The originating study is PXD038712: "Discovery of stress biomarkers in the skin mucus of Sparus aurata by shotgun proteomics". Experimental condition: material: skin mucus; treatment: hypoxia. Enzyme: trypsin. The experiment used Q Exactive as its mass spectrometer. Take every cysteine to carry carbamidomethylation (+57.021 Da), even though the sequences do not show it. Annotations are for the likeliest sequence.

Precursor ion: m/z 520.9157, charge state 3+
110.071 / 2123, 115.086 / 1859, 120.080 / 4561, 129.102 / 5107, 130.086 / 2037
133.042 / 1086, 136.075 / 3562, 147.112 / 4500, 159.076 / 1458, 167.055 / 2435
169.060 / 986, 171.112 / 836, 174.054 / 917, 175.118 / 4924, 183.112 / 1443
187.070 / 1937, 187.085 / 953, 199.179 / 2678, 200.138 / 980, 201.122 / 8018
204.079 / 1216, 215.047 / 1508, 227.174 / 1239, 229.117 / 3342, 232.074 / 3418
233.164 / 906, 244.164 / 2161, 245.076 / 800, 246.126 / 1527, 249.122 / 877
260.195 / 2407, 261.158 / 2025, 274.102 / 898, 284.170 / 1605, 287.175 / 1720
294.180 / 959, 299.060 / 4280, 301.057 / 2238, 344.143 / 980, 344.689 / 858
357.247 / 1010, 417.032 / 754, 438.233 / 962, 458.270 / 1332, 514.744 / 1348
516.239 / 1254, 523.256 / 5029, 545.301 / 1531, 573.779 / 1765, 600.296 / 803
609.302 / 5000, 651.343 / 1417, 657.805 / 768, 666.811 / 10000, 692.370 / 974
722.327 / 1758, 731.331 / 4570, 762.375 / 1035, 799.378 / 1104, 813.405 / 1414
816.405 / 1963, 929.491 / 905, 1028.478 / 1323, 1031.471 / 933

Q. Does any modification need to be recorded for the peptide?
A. No modification to report.

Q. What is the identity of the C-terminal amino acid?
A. R = arginine.

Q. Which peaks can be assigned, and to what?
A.
175.118: y1+
287.175: y4++
344.689: y5++
523.256: y8++
573.779: y9++
609.302: y10++
666.811: y11++
731.331: y12++
229.117: b2+
344.143: b3+
1028.478: y8-NH3+
514.744: y8-NH3++
600.296: y10-H2O++
657.805: y11-H2O++
722.327: y12-H2O++
201.122: a2+

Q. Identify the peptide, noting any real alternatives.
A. VEDATPMEDRLER 99%

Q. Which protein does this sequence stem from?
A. Prolyl endopeptidase (PREP, A0A671WEK2), residues 189 to 201.

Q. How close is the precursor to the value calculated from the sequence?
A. m/z (calc) = 520.9156; error = +0.2 ppm.

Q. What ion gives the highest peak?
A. Peak m/z 666.811 -> y11++: the last 11 residues (DATPMEDRLER), charge 2+.

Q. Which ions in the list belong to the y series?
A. y1, y4, y5, y8, y9, y10, y11 and y12.